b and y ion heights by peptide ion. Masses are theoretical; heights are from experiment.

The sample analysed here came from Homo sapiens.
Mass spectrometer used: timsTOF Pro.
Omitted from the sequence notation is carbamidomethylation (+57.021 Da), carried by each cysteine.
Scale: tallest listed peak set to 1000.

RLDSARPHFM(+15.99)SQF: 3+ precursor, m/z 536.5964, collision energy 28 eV
x=270.192 y=394 (b(2))
x=350.198 y=562 (b(6)^2)
x=385.219 y=303 (b(3))
x=467.254 y=1000 (b(8)^2)
x=540.789 y=413 (b(9)^2)
x=543.289 y=219 (b(5))
x=614.306 y=155 (b(10)^2)
x=657.822 y=497 (b(11)^2)
x=699.390 y=219 (b(6))
x=721.852 y=671 (b(12)^2)
x=812.340 y=155 (y(6))

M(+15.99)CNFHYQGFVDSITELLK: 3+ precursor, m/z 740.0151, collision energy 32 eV
x=260.197 y=427 (y(2))
x=308.073 y=216 (b(2))
x=373.281 y=221 (y(3))
x=422.116 y=216 (b(3))
x=435.157 y=279 (b(6)^2)
x=499.186 y=54 (b(7)^2)
x=502.324 y=284 (y(4))
x=509.295 y=279 (y(9)^2)
x=527.697 y=505 (b(8)^2)
x=569.185 y=274 (b(4))
x=582.829 y=510 (y(10)^2)
x=601.231 y=1000 (b(9)^2)
x=603.371 y=373 (y(5))
x=650.766 y=314 (b(10)^2)
x=675.369 y=255 (y(12)^2)
x=706.244 y=294 (b(5))
x=708.279 y=279 (b(11)^2)
x=716.455 y=569 (y(6))
x=751.795 y=274 (b(12)^2)
x=803.487 y=461 (y(7))
x=808.337 y=314 (b(13)^2)
x=825.430 y=402 (y(14)^2)
x=869.307 y=265 (b(6))
x=898.965 y=338 (y(15)^2)
x=918.514 y=274 (y(8))
x=955.986 y=294 (y(16)^2)
x=979.924 y=132 (b(16)^2)
x=997.365 y=235 (b(7))
x=1017.583 y=225 (y(9))
x=1036.001 y=328 (y(17)^2)
x=1036.466 y=255 (b(17)^2)
x=1054.387 y=274 (b(8))
x=1201.455 y=108 (b(9))
x=1221.672 y=108 (y(11))
x=1300.524 y=113 (b(10))

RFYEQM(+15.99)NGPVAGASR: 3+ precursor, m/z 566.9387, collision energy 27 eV
x=262.151 y=350 (y(2))
x=298.645 y=292 (b(4)^2)
x=304.177 y=184 (b(2))
x=329.188 y=365 (y(7)^2)
x=333.188 y=253 (y(3))
x=362.674 y=260 (b(5)^2)
x=390.210 y=498 (y(4))
x=436.192 y=383 (b(6)^2)
x=461.247 y=1000 (y(5))
x=467.240 y=527 (b(3))
x=521.724 y=693 (b(8)^2)
x=560.315 y=199 (y(6))
x=596.283 y=339 (b(4))
x=657.368 y=498 (y(7))
x=714.389 y=274 (y(8))
x=724.341 y=339 (b(5))
x=828.432 y=260 (y(9))
x=871.377 y=263 (b(6))
x=985.420 y=148 (b(7))
x=1042.441 y=177 (b(8))

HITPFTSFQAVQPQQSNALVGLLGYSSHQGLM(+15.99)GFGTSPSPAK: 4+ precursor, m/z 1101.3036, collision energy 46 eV
x=251.150 y=517 (b(2))
x=315.203 y=642 (y(3))
x=352.198 y=575 (b(3))
x=446.232 y=92 (y(9)^2)
x=466.237 y=642 (b(8)^2)
x=499.287 y=592 (y(5))
x=530.267 y=208 (b(9)^2)
x=565.785 y=1000 (b(10)^2)
x=586.320 y=467 (y(6))
x=596.319 y=567 (b(5))
x=615.319 y=383 (b(11)^2)
x=633.313 y=433 (y(13)^2)
x=679.349 y=392 (b(12)^2)
x=697.343 y=633 (y(14)^2)
x=697.367 y=542 (b(6))
x=744.389 y=517 (y(8))
x=784.399 y=217 (b(7))
x=791.904 y=383 (b(14)^2)
x=809.388 y=225 (y(16)^2)
x=855.934 y=442 (b(15)^2)
x=891.457 y=283 (y(9))
x=899.450 y=350 (b(16)^2)
x=931.467 y=575 (b(8))
x=948.479 y=633 (y(10))
x=956.471 y=542 (b(17)^2)
x=962.947 y=650 (y(19)^2)
x=991.990 y=442 (b(18)^2)
x=1059.526 y=492 (b(9))
x=1104.541 y=808 (y(22)^2)
x=1130.563 y=308 (b(10))
x=1154.076 y=333 (y(23)^2)
x=1210.618 y=525 (y(24)^2)
x=1229.631 y=450 (b(11))
x=1246.136 y=358 (y(25)^2)
x=1303.158 y=558 (y(26)^2)
x=1346.674 y=467 (y(27)^2)
x=1357.690 y=400 (b(12))
x=1523.259 y=475 (y(30)^2)

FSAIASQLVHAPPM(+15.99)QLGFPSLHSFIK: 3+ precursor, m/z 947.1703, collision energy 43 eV
x=235.108 y=451 (b(2))
x=306.145 y=542 (b(3))
x=419.229 y=408 (b(4))
x=464.766 y=430 (y(8)^2)
x=490.266 y=591 (b(5))
x=494.297 y=507 (y(4))
x=527.788 y=289 (b(10)^2)
x=538.300 y=655 (y(9)^2)
x=563.306 y=535 (b(11)^2)
x=566.811 y=662 (y(10)^2)
x=623.353 y=465 (y(11)^2)
x=631.356 y=183 (y(5))
x=705.357 y=77 (b(7))
x=744.440 y=260 (y(6))
x=760.900 y=70 (y(13)^2)
x=797.906 y=331 (b(15)^2)
x=818.441 y=169 (b(8))
x=831.472 y=77 (y(7))
x=854.448 y=1000 (b(16)^2)
x=857.953 y=430 (y(15)^2)
x=882.959 y=739 (b(17)^2)
x=893.471 y=521 (y(16)^2)
x=917.509 y=282 (b(9))
x=928.525 y=275 (y(8))
x=962.001 y=401 (y(17)^2)
x=1005.019 y=218 (b(19)^2)
x=1011.535 y=352 (y(18)^2)
x=1054.568 y=317 (b(10))
x=1068.077 y=155 (y(19)^2)
x=1125.605 y=310 (b(11))
x=1132.106 y=408 (y(20)^2)
x=1132.615 y=416 (y(10))
x=1173.607 y=423 (b(22)^2)
x=1175.622 y=408 (y(21)^2)
x=1211.141 y=345 (y(22)^2)
x=1267.683 y=77 (y(23)^2)
x=1303.202 y=317 (y(24)^2)
x=1347.199 y=282 (b(25)^2)
x=1373.758 y=211 (y(12))
x=1617.846 y=77 (y(14))

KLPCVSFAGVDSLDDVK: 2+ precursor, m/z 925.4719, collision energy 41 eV
x=246.181 y=1000 (y(2))
x=499.270 y=223 (b(4))
x=589.319 y=207 (y(5))
x=598.338 y=463 (b(5))
x=676.351 y=207 (y(6))
x=685.370 y=207 (b(6))
x=791.378 y=380 (y(7))
x=890.447 y=413 (y(8))
x=903.476 y=827 (b(8))
x=947.468 y=471 (y(9))
x=1018.505 y=347 (y(10))
x=1165.573 y=91 (y(11))
x=1252.606 y=421 (y(12))
x=1351.674 y=182 (y(13))
x=1604.762 y=215 (b(15))

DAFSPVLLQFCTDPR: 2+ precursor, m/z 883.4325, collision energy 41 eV
x=272.172 y=831 (y(2))
x=334.140 y=301 (b(3))
x=387.199 y=122 (y(3))
x=421.172 y=756 (b(4))
x=488.246 y=385 (y(4))
x=518.225 y=258 (b(5))
x=617.293 y=94 (b(6))
x=648.277 y=474 (y(5))
x=730.377 y=418 (b(7))
x=795.345 y=211 (y(6))
x=843.461 y=202 (b(8))
x=923.404 y=352 (y(7))
x=971.520 y=230 (b(9))
x=1036.488 y=1000 (y(8))
x=1118.588 y=207 (b(10))
x=1149.572 y=239 (y(9))
x=1248.641 y=408 (y(10))
x=1345.693 y=235 (y(11))

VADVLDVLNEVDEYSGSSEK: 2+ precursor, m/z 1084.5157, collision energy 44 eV
x=276.155 y=408 (y(2))
x=286.140 y=599 (b(3))
x=363.187 y=270 (y(3))
x=385.208 y=355 (b(4))
x=450.219 y=322 (y(4))
x=498.292 y=625 (b(5))
x=507.241 y=362 (y(5))
x=594.273 y=1000 (y(6))
x=613.319 y=744 (b(6))
x=712.388 y=717 (b(7))
x=757.336 y=138 (y(7))
x=825.472 y=421 (b(8))
x=886.379 y=257 (y(8))
x=939.515 y=296 (b(9))
x=1001.406 y=454 (y(9))
x=1068.557 y=322 (b(10))
x=1100.474 y=303 (y(10))
x=1167.626 y=243 (b(11))
x=1229.517 y=329 (y(11))
x=1282.652 y=559 (b(12))
x=1343.560 y=895 (y(12))
x=1456.644 y=204 (y(13))
x=1555.712 y=316 (y(14))
x=1670.739 y=237 (y(15))

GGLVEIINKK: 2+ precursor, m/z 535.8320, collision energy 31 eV
x=228.134 y=240 (b(3))
x=275.208 y=525 (y(2))
x=327.203 y=294 (b(4))
x=389.251 y=887 (y(3))
x=456.245 y=260 (b(5))
x=502.335 y=395 (y(4))
x=569.329 y=319 (b(6))
x=615.419 y=227 (y(5))
x=744.461 y=1000 (y(6))
x=843.530 y=622 (y(7))

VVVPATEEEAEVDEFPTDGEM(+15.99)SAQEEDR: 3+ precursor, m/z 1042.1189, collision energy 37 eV
x=548.231 y=865 (y(4))
x=584.233 y=432 (y(10)^2)
x=740.796 y=771 (y(13)^2)
x=814.331 y=1000 (y(14)^2)
x=834.359 y=541 (y(7))
x=878.852 y=771 (y(15)^2)
x=936.365 y=771 (y(16)^2)
x=954.478 y=595 (b(9))
x=981.394 y=270 (y(8))
x=985.900 y=946 (y(17)^2)
x=1025.515 y=365 (b(10))
x=1085.939 y=959 (y(19)^2)
x=1110.437 y=541 (y(9))
x=1480.586 y=297 (y(13))
x=1644.764 y=432 (b(15))

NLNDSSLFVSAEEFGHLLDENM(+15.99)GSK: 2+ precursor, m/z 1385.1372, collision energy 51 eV
x=438.202 y=1000 (y(4))
x=552.245 y=391 (y(5))
x=631.268 y=750 (b(6))
x=681.287 y=688 (y(6))
x=891.421 y=844 (b(8))
x=909.398 y=719 (y(8))
x=1216.563 y=469 (y(11))
x=1492.674 y=328 (y(13))

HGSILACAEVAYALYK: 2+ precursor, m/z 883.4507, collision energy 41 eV
x=282.120 y=622 (b(3))
x=310.176 y=378 (y(2))
x=395.204 y=866 (b(4))
x=423.260 y=274 (y(3))
x=494.297 y=109 (y(4))
x=508.288 y=473 (b(5))
x=579.325 y=1000 (b(6))
x=657.361 y=184 (y(5))
x=728.398 y=368 (y(6))
x=739.356 y=55 (b(7))
x=810.393 y=55 (b(8))
x=827.466 y=313 (y(7))
x=939.435 y=65 (b(9))
x=956.509 y=299 (y(8))
x=1027.546 y=259 (y(9))
x=1038.504 y=55 (b(10))
x=1109.541 y=239 (b(11))
x=1187.577 y=199 (y(10))
x=1258.614 y=249 (y(11))
x=1272.604 y=65 (b(12))
x=1343.641 y=274 (b(13))
x=1371.698 y=169 (y(12))
x=1484.782 y=55 (y(13))
x=1571.814 y=60 (y(14))

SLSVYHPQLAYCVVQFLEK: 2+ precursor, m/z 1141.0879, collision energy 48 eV
x=276.155 y=359 (y(2))
x=387.224 y=708 (b(4))
x=389.239 y=757 (y(3))
x=536.308 y=1000 (y(4))
x=550.287 y=650 (b(5))
x=664.366 y=495 (y(5))
x=687.346 y=379 (b(6))
x=784.399 y=408 (b(7))
x=1022.534 y=233 (y(8))
x=1594.830 y=97 (y(13))
x=1617.809 y=476 (b(14))

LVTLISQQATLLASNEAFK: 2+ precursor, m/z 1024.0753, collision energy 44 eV
x=294.181 y=733 (y(2))
x=314.207 y=847 (b(3))
x=365.218 y=218 (y(3))
x=427.292 y=1000 (b(4))
x=494.261 y=352 (y(4))
x=540.376 y=921 (b(5))
x=608.304 y=683 (y(5))
x=627.408 y=327 (b(6))
x=695.336 y=356 (y(6))
x=755.466 y=198 (b(7))
x=766.373 y=599 (y(7))
x=879.457 y=560 (y(8))
x=883.525 y=248 (b(8))
x=954.562 y=322 (b(9))
x=992.541 y=530 (y(9))
x=1055.609 y=223 (b(10))
x=1093.589 y=277 (y(10))
x=1164.626 y=371 (y(11))
x=1168.694 y=450 (b(11))
x=1281.778 y=59 (b(12))
x=1292.684 y=223 (y(12))
x=1420.743 y=153 (y(13))
x=1507.775 y=144 (y(14))
x=1620.859 y=287 (y(15))